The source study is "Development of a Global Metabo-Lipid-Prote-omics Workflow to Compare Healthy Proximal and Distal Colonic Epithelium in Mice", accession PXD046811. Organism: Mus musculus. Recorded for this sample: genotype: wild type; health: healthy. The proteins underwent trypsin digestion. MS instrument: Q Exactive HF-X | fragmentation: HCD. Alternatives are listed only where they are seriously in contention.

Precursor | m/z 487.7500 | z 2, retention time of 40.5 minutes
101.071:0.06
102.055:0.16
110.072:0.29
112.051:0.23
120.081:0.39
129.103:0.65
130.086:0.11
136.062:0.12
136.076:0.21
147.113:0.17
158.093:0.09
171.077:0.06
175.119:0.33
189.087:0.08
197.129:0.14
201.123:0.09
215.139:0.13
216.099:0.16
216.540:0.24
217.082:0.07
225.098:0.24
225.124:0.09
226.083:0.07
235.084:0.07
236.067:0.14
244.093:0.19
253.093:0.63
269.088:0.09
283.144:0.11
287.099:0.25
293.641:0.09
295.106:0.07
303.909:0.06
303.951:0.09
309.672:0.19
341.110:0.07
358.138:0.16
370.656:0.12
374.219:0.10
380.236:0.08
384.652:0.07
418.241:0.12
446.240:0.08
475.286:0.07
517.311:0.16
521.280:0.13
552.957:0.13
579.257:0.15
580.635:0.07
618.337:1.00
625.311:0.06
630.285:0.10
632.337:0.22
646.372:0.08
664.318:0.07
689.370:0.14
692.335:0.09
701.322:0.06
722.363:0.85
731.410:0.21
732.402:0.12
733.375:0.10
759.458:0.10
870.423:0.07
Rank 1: NEVDVGSVR
Probability: 0.90
Modifications: none
Molecular formula: C39H67N13O16
Theoretical neutral mass: 973.4829 Da
Mass error: +2.6 ppm
Share of listed intensity explained: 16%
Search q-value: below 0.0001
Protein match: Sodium/hydrogen exchanger 2 (Slc9a2, Q3ZAS0)
Location: 734-742
Species: Mus musculus
Order not shown by the fragments: N1-E2, G6-V8
What each peak is:
102.055: immonium E
158.093: y1-NH3
175.119: y1
216.099: a2
226.083: b2-H2O
244.093: b2
418.241: y4
517.311: y5
632.337: y6
731.410: y7